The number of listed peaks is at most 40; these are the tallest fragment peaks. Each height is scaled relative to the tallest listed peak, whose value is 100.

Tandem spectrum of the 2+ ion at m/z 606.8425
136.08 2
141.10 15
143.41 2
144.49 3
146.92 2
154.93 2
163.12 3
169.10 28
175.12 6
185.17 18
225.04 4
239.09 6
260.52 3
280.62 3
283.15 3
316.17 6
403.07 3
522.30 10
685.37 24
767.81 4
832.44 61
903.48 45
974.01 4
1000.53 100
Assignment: VLPAFYYALR (99%)
Monoisotopic mass: 1211.6703 Da | Mass error: +0.1 ppm | Explained intensity: 88% | Backbone bonds with an ion: 6 of 9 | Residues whose order the peaks leave open: V1-L2, Y7-L9
Explained peaks: y8 at 1000.53, y6 at 832.44, y7 at 903.48, internal PA at 169.10, y5 at 685.37, a2 at 185.17, internal PA-CO at 141.10, y4 at 522.30, internal PAF at 316.17, y1 at 175.12, imm Y at 136.08

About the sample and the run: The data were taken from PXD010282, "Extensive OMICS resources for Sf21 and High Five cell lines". The study's record names Spodoptera frugiperda and Trichoplusia ni. Recorded for this sample: strain: High Five; material: cells; extract: tryptic peptides, high pH reversed-phase prefractionated; method: MaxQuant Andromeda peak list, HCD FTMS. Cleavage enzyme: trypsin. The software merged each recognised isotope cluster into one peak at charge 1.